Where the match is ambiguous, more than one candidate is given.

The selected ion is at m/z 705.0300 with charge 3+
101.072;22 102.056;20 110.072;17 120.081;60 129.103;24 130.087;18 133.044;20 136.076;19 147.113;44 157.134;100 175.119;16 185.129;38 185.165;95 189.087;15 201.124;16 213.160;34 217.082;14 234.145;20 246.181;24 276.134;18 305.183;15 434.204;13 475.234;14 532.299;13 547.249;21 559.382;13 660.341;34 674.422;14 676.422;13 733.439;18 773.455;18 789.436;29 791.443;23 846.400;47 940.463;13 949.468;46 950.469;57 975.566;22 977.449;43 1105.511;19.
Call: AILQHLGLESTC[Carbamidomethyl]DDSIIVK selected as M+1
How sure: fairly confident
Also possible: n/a
Mods: carbamidomethylation on C12; Molecular formula: C91H154N24O31S; Intensity explained: 48%; Protein match: Hexokinase-2 (HK2, P52789); Location: 802-820; Measured neutral mass: 2112.068 Da (M+1 peak)
Peaks accounted for:
101.072: imm(Q)
102.056: imm(E)
110.072: imm(H)
129.103: y1-18
130.087: y1-17
133.044: imm(C(cam))
147.113: y1
157.134: a2
185.129: b2
246.181: y2
475.234: y8^2
559.382: y5
676.422: b6
733.439: b7
789.436: y7
949.468: y8
950.469: y8+i
975.566: b9

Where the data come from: Taxonomy: Homo sapiens. Recorded for this sample: strain: HMEC; material: cell line. Enzymatic digestion was performed using trypsin. Fragmentation mode: HCD.